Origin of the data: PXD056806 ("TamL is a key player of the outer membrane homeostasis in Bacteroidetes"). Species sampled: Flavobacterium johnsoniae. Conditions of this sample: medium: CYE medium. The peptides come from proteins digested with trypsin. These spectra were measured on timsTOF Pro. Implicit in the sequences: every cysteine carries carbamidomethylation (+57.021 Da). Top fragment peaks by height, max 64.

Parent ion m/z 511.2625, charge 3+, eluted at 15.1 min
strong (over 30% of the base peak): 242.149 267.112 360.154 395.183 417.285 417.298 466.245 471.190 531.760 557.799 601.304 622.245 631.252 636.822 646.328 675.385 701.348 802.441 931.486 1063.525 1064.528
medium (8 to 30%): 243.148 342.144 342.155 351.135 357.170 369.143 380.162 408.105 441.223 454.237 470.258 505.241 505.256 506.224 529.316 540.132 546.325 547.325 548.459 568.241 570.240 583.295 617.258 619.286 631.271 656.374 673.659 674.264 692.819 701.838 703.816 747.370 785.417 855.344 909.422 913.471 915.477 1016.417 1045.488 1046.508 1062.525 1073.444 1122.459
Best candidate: LQEVMEQQEAAKK 0.99
PTMs: none
Monoisotopic mass: 1530.7712 Da
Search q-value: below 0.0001
Source protein: Membrane protein insertase YidC (yidC, A0A1M5NUQ2)
Protein positions: 619-631
Protein's organism: Flavobacterium johnsoniae
Measured neutral mass: 1530.766 Da
Order not shown by the fragments: L1-Q2, E3-V4, A10-K13
Peak labels: 242.149 is b2, 417.285 is y4, 466.245 is y8^2, 470.258 is b4, 505.256 is precursor-H2O^3, 531.760 is y9^2, 546.325 is y5, 583.295 is b5-H2O, 601.304 is b5, 636.822 is y11-H2O^2, 656.374 is y6-H2O, 785.417 is y7-NH3, 802.441 is y7, 913.471 is y8-H2O, 931.486 is y8, 1045.488 is y9-NH3, 1062.525 is y9